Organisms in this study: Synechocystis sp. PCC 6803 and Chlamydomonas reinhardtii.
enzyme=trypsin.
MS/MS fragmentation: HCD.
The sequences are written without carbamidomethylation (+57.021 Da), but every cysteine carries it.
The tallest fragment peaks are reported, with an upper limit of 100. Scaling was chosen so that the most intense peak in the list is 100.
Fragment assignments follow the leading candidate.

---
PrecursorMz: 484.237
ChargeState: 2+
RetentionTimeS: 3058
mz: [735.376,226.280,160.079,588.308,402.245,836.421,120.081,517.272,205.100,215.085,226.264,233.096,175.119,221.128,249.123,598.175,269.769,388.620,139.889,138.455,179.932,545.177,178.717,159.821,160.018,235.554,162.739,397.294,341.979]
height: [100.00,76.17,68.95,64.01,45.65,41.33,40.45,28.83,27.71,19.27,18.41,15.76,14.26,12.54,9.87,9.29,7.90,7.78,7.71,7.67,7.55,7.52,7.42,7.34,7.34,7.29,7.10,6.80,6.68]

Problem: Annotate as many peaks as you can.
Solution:
mz,ion
120.081,Imm-F
175.119,y_1
205.100,a_2
215.085,b_2-H2O
221.128,int. TF-CO
233.096,b_2
249.123,int. TF
588.308,y_6
735.376,y_7
836.421,y_8

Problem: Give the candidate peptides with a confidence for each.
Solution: MTFGGEGLR (very high, 98%)

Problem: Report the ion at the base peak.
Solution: Assignment for m/z 735.376: y_7, i.e. the last 7 residues (FGGEGLR), charge 1+.

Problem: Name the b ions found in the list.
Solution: b2.

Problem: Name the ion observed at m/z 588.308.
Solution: The ion y_6 accounts for m/z 588.308: the last 6 residues (GGEGLR), charge 1+.